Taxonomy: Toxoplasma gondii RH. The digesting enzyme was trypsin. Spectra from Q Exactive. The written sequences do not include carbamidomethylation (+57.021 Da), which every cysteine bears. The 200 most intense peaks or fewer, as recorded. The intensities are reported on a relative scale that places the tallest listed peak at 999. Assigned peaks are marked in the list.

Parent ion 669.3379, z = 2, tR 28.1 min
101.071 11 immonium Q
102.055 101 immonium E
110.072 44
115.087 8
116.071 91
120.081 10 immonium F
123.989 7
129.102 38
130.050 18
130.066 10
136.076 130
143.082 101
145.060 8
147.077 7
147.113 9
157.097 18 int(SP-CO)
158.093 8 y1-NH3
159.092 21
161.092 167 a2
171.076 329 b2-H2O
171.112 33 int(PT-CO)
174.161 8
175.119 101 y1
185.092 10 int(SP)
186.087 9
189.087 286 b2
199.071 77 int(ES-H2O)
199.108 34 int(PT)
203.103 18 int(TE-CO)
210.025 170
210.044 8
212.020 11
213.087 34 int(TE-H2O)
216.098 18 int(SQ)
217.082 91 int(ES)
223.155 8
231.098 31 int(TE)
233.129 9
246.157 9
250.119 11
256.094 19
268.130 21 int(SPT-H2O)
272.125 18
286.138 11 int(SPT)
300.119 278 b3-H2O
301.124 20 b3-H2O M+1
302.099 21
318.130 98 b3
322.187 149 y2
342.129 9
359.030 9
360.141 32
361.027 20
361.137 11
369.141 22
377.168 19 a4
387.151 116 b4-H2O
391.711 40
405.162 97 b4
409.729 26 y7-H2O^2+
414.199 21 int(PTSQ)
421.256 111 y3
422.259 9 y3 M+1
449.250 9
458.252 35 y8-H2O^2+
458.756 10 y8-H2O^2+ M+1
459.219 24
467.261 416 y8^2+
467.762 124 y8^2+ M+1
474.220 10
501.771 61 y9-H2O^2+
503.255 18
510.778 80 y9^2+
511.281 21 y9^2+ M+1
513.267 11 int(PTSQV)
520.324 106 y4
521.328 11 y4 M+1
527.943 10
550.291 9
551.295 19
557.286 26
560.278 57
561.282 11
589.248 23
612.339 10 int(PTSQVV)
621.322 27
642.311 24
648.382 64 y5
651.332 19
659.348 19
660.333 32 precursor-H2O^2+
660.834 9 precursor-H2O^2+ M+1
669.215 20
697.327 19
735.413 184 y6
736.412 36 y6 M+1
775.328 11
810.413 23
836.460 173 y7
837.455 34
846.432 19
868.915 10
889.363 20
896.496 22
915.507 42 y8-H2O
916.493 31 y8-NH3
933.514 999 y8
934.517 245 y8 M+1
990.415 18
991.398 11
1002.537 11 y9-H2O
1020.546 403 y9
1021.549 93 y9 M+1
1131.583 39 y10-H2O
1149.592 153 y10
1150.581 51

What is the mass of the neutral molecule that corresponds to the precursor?
(m/z − 1.00728) × 2 = 1336.661 Da.

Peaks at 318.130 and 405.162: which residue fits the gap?
Gap of 87.032 observed, consistent with residue mass 87.032 for serine (S).

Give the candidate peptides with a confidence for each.
- STESPTSQVVFR - 99%

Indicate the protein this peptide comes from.
NLI interacting factor family phosphatase (TGVEG_202550, V4YXZ7), residues 1617 to 1628 (other genes whose proteins hold it: 1).

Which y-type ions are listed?
y1, y2, y3, y4, y5, y6, y7, y8, y9 and y10.

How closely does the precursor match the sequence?
With a calculated m/z of 669.3384, the error comes to -0.8 ppm.

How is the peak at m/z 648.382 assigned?
The signal at m/z 648.382 corresponds to y5, namely the last 5 residues (QVVFR), charge 1+.